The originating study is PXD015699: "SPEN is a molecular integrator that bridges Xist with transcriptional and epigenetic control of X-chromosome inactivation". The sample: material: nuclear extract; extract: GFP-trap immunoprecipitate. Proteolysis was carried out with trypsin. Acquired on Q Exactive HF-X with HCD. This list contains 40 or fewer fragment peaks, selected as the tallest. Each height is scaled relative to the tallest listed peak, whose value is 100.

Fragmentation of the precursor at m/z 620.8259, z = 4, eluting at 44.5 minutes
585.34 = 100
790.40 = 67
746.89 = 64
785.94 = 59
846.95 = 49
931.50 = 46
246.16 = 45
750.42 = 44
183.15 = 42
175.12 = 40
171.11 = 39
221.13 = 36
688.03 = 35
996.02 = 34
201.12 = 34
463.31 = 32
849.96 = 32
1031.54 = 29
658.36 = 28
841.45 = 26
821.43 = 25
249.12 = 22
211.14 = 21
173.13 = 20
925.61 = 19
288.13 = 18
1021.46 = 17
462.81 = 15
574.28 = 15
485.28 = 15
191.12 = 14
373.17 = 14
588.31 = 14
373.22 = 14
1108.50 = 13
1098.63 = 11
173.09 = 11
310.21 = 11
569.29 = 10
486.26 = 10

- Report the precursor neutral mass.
  2479.274 Da, which is the difference m/z − 1.00728 multiplied by 4.

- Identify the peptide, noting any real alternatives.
  LGTFAEYQASWKEQKKPLEAR
Probability correct: 99%

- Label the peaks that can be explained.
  {"b2": 171.11, "y1": 175.12, "internal-PL-CO": 183.15, "internal-PL": 211.14, "internal-TF-CO": 221.13, "y2": 246.16, "internal-TF": 249.12, "y5": 585.34, "y17^3+": 688.03, "y12^2+": 750.42, "y13^2+": 785.94, "y14-NH3^2+": 841.45, "y14^2+": 849.96, "y15^2+": 931.50, "y16^2+": 996.02, "y17^2+": 1031.54, "y9": 1098.63}

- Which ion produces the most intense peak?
  That's y5 at m/z 585.34, in other words the last 5 residues (PLEAR), charge 1+.

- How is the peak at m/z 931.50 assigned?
  The identity of the m/z 931.50 peak is y15^2+: the last 15 residues (YQASWKEQKKPLEAR), charge 2+.

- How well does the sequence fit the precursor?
  The error is -4.6 ppm, given a calculated m/z of 620.8288.